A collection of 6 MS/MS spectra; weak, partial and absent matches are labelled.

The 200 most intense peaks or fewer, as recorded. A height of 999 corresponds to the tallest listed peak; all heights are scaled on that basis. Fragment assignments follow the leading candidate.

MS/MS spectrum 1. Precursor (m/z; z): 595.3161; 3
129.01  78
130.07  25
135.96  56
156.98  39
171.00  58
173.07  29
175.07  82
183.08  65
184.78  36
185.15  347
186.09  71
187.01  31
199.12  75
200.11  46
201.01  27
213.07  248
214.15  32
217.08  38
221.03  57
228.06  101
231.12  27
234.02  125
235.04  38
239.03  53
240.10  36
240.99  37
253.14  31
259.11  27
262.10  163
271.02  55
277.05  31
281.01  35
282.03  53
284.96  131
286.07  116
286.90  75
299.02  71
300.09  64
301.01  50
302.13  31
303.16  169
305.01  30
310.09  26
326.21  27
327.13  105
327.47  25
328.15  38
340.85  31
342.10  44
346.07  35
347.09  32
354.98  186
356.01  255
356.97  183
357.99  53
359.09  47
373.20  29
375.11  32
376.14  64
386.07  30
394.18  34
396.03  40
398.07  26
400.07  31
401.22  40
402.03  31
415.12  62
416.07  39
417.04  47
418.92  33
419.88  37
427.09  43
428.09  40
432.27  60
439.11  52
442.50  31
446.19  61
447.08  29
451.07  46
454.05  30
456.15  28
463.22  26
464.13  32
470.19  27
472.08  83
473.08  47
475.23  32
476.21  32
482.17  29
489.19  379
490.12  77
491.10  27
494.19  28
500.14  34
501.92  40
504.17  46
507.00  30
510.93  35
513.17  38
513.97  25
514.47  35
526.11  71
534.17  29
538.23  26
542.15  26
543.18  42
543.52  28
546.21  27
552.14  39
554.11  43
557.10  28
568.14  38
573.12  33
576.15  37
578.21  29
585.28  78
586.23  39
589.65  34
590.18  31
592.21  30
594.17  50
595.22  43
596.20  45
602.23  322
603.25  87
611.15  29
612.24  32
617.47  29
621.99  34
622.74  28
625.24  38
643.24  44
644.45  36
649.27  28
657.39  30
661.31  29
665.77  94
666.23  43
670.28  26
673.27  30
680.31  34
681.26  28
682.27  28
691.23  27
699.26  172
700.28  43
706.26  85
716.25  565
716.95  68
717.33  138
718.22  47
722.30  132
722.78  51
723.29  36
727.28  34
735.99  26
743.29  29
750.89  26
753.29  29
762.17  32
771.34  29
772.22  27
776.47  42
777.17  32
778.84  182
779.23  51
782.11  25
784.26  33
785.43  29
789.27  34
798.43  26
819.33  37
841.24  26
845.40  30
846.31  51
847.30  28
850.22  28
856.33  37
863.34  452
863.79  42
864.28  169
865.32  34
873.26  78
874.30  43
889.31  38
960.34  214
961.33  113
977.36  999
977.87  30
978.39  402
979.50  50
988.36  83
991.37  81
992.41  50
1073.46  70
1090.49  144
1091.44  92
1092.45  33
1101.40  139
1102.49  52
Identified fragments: none
Putative IDs: not identified
Measured neutral mass: 1782.926 Da

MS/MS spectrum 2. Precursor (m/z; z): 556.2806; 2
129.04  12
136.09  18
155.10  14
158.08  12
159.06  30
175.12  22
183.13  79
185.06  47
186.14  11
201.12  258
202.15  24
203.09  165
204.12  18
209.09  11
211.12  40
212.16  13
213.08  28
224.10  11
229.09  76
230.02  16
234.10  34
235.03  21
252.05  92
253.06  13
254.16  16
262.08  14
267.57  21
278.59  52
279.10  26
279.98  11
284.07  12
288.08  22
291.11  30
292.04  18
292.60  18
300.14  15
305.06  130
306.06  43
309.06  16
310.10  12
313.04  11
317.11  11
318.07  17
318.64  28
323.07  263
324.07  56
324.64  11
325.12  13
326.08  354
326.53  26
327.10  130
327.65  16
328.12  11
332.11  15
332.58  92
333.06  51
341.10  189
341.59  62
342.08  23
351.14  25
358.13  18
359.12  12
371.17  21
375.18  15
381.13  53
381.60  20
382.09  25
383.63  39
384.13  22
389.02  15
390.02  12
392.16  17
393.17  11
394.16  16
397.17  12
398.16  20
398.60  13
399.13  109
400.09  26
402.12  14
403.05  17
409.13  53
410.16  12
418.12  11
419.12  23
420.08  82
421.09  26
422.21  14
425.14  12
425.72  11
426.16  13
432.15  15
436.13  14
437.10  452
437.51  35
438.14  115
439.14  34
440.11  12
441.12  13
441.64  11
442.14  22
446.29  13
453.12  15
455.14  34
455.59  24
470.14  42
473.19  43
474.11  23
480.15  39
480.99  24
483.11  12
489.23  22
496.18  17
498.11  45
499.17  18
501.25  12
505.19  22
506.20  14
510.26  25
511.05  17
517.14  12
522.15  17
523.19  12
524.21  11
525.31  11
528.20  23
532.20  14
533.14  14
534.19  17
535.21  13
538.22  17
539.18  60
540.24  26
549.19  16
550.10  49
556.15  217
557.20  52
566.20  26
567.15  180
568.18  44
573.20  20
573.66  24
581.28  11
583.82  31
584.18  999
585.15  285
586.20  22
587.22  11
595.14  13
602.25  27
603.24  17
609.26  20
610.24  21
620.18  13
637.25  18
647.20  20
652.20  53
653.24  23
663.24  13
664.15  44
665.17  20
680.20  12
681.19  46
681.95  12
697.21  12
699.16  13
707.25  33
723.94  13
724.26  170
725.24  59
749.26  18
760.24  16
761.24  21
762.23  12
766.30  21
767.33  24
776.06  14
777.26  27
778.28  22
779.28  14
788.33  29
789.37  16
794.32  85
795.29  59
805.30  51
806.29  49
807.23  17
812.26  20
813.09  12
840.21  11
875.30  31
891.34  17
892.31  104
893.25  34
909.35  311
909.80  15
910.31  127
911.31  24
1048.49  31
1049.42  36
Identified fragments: none
Putative IDs: no confident match
Measured neutral mass: 1110.547 Da

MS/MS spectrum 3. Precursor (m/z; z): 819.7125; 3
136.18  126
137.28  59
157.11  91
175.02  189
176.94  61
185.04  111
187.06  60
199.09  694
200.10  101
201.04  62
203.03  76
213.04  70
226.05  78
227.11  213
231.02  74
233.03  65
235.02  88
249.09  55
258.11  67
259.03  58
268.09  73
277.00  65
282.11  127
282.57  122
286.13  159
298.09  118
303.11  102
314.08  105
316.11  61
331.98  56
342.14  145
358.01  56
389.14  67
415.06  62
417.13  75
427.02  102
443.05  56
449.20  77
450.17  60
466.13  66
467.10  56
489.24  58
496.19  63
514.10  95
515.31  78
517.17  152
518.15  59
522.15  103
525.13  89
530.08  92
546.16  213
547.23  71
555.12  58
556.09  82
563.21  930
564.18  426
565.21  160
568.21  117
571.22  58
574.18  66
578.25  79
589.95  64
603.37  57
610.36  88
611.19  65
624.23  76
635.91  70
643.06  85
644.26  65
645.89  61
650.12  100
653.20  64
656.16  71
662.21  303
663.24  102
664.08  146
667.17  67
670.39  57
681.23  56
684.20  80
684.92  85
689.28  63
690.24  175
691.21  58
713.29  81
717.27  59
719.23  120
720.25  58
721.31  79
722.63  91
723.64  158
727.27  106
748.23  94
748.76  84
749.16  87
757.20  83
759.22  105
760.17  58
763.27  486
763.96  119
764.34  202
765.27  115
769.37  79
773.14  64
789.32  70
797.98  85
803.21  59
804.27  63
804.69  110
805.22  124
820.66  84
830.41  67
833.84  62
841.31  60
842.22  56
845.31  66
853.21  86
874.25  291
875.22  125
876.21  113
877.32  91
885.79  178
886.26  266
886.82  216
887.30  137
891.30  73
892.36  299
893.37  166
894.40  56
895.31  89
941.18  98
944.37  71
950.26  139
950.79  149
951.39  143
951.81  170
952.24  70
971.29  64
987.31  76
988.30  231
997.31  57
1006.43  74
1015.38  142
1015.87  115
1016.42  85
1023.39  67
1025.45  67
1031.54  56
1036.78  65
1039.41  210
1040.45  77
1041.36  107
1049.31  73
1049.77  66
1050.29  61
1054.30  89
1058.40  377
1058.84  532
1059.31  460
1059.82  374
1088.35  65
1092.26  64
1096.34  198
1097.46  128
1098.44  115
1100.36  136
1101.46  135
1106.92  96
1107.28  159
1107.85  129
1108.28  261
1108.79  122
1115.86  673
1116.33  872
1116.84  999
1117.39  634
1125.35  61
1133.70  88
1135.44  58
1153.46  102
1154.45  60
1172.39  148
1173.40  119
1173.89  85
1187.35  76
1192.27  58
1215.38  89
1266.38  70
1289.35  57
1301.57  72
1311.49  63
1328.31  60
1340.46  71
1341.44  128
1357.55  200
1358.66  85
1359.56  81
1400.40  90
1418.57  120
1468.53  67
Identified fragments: none
Putative IDs: no reliable match
Measured neutral mass: 2456.116 Da

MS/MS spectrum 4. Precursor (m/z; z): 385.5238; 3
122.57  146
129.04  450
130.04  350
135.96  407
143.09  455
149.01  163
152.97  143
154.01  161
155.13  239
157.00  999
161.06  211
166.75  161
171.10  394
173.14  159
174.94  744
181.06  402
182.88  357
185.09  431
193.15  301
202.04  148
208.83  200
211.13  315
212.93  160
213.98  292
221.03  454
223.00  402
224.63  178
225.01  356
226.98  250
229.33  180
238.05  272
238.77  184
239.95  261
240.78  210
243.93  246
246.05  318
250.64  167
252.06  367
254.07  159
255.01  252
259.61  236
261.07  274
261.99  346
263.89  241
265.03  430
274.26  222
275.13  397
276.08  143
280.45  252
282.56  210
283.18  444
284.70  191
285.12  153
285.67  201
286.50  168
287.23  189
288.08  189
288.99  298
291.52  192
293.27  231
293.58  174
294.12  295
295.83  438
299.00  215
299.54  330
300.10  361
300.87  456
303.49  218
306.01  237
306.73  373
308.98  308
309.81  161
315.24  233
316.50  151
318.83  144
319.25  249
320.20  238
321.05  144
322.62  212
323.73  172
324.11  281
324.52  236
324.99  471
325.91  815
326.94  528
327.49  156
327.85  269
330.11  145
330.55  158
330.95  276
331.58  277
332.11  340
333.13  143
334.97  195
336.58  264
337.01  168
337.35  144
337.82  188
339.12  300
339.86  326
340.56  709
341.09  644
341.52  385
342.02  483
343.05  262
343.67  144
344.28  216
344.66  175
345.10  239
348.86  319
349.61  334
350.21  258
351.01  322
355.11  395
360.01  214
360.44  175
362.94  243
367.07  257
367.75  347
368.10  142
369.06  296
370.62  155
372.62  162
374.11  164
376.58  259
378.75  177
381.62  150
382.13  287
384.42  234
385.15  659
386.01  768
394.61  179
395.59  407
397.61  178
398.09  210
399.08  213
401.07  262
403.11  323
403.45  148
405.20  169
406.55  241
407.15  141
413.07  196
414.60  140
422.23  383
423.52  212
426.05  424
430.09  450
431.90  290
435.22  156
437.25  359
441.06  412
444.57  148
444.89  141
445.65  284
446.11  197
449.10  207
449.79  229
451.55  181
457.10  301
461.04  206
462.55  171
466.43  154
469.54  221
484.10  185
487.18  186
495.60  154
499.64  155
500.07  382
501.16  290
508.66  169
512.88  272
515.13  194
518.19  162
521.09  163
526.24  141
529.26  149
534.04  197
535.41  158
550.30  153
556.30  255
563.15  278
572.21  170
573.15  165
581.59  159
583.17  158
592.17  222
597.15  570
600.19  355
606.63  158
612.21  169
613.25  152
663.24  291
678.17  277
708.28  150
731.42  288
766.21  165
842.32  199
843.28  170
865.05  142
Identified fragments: none
Putative IDs: no reliable match
Measured neutral mass: 1153.550 Da

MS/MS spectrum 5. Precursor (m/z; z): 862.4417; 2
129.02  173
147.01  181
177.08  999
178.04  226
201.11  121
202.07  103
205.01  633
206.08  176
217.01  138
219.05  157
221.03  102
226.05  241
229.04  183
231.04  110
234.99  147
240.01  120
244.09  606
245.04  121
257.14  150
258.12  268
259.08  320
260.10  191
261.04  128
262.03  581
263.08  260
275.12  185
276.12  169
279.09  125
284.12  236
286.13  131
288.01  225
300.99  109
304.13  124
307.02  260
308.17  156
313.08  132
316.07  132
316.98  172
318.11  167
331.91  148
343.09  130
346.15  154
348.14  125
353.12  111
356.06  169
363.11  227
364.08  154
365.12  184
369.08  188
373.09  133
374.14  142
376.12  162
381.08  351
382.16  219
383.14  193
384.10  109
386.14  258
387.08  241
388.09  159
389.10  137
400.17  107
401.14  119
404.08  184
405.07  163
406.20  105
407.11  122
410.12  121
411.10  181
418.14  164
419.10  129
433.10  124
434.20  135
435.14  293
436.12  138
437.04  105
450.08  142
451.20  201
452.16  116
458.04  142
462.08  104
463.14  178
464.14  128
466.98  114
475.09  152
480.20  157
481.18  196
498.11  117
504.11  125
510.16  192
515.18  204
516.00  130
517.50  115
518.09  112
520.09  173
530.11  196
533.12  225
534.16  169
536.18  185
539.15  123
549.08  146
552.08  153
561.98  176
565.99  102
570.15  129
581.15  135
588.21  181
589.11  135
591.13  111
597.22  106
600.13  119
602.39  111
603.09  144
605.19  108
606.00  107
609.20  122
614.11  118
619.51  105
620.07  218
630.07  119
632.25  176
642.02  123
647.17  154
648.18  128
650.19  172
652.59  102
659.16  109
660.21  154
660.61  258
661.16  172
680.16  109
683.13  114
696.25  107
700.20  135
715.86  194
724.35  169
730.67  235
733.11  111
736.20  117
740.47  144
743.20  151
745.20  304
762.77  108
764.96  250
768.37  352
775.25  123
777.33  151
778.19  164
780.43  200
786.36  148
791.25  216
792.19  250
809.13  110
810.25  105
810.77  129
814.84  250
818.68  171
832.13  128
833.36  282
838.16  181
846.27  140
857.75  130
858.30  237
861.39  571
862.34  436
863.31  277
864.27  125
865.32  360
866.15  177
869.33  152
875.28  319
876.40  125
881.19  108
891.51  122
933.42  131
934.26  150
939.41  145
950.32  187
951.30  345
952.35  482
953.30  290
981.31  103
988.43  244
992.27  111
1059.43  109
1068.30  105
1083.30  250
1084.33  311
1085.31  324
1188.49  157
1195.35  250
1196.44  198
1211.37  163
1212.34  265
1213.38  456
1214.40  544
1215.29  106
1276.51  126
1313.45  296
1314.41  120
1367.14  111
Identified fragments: {"147.01": "y1+", "418.14": "y4+", "736.20": "b7+", "875.28": "y9+", "876.40": "y9+ iso1", "988.43": "y10+", "1085.31": "y11+"}
Putative IDs:
1) VYSSSDPIGTELGGTLK (confidence 0.75)
2) anything else (confidence 0.25)
Measured neutral mass: 1722.869 Da

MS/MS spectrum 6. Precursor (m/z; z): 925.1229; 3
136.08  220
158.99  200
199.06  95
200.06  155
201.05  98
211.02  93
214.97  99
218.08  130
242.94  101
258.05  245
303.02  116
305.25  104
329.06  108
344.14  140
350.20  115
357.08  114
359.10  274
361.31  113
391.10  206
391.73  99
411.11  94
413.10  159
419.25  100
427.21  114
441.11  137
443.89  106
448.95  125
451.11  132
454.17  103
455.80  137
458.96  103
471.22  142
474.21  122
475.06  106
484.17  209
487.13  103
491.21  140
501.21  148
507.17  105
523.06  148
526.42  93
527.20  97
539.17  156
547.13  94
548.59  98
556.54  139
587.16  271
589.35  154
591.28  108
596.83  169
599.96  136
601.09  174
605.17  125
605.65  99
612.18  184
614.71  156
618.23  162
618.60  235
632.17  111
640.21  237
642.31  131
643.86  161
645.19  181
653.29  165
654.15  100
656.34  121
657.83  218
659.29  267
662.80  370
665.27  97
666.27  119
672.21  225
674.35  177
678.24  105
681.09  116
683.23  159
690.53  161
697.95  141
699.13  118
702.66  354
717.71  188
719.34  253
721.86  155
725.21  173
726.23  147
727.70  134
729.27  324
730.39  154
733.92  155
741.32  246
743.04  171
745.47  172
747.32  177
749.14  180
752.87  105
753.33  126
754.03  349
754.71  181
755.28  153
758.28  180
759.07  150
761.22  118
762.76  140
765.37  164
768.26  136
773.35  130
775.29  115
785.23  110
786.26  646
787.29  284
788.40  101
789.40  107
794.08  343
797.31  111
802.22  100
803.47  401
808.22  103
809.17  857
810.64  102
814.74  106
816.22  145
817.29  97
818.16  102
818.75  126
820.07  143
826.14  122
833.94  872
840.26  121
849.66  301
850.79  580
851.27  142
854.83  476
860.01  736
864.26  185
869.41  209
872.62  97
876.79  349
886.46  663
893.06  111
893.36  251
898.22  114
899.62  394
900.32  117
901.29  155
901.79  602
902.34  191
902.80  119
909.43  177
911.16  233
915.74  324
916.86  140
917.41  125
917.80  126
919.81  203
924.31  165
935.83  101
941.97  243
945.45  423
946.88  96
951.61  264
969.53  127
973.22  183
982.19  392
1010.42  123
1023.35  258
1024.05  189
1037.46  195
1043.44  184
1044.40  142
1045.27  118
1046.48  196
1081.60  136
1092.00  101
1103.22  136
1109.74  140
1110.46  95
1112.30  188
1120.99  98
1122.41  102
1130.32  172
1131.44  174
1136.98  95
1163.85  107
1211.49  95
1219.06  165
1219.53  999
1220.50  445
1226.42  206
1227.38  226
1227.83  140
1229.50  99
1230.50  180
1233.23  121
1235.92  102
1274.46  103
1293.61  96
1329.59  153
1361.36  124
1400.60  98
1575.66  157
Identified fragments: none
Putative IDs: none found
Measured neutral mass: 2772.347 Da

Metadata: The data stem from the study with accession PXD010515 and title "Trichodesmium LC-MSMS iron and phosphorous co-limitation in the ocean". Sample origin: Trichodesmium erythraeum IMS101. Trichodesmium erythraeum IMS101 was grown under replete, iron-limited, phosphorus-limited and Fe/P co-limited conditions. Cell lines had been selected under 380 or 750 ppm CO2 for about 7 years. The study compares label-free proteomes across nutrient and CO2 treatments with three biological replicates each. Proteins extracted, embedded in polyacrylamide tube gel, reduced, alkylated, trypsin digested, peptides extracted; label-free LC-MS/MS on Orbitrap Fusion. Sample conditions: strain: IMS101. Proteins were digested with trypsin. The peptides were measured on Orbitrap Fusion. Fragment masses are of low resolution, good to about 0.5 m/z.